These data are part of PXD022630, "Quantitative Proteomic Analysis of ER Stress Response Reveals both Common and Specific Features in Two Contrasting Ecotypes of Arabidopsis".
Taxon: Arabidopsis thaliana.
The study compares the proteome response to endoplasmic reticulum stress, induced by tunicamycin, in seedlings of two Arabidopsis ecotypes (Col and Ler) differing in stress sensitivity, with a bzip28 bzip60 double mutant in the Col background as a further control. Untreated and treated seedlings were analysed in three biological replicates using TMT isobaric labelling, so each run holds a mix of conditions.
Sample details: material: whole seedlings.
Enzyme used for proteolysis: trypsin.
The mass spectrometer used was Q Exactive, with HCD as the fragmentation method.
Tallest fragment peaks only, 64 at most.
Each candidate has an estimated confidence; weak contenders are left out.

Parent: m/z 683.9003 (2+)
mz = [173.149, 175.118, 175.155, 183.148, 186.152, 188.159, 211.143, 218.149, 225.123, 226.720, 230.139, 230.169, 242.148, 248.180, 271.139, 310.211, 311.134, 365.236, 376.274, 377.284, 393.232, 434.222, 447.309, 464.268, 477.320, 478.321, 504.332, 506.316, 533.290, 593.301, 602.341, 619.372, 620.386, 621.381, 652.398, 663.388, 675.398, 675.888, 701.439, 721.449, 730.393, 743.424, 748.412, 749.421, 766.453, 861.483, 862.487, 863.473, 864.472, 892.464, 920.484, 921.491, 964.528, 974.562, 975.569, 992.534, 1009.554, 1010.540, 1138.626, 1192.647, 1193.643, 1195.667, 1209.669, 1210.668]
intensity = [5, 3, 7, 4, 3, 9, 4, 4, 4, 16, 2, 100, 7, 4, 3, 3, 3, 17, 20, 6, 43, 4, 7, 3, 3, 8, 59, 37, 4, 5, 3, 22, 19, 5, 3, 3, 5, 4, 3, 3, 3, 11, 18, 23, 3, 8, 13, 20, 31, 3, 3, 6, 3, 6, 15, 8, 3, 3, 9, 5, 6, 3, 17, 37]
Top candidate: [+229.1629]-YLIEN[+0.9840]GAK[+229.1629]
Probability: 98%
Next best: n/a
Calculated monoisotopic mass: 1365.7910 Da | Error: -3.6 ppm | Matched intensity: 51% | Bonds covered: 6 of 7 | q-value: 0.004 | Observed mass: 1365.786 Da | Order taken from the database: E4-N5
Identified fragments:
mz,ion
230.169,intact tag
504.332,y3
393.232,b1
506.316,b2
863.473,b5
376.274,y1
748.412,y5
365.236,a1
478.321,a2
861.483,y6
447.309,y2
974.562,y7
377.284,y1 isotope
675.398,precursor-NH3++
675.888,precursor-NH3++ isotope
920.484,b6
730.393,y5-H2O
602.341,y4-NH3